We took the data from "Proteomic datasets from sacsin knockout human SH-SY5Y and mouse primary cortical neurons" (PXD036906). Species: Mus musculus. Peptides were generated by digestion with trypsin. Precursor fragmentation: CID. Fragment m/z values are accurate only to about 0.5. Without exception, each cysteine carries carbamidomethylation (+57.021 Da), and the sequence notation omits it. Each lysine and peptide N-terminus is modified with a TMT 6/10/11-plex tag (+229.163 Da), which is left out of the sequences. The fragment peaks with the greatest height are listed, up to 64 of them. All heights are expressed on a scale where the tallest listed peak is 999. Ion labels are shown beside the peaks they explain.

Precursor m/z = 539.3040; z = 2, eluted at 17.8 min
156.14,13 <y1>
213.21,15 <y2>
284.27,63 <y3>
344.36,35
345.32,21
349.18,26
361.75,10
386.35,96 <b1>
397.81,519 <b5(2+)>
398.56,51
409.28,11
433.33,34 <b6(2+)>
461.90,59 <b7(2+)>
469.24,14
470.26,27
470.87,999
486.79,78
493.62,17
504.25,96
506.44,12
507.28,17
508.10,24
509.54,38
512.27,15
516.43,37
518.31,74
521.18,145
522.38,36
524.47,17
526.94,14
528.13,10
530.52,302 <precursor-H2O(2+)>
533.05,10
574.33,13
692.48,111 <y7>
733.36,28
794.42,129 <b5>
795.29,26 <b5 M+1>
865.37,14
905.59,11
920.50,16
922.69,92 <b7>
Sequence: RPPVDAGH, 90%
Monoisotopic mass: 1076.5930 Da | Mass error: +0.4 ppm | Intensity explained: 43% | Bonds covered: 4 of 7 | Source protein: Small integral membrane protein 13 (Smim13, E9Q942) | Location: 81-88 | Observed mass: 1076.593 Da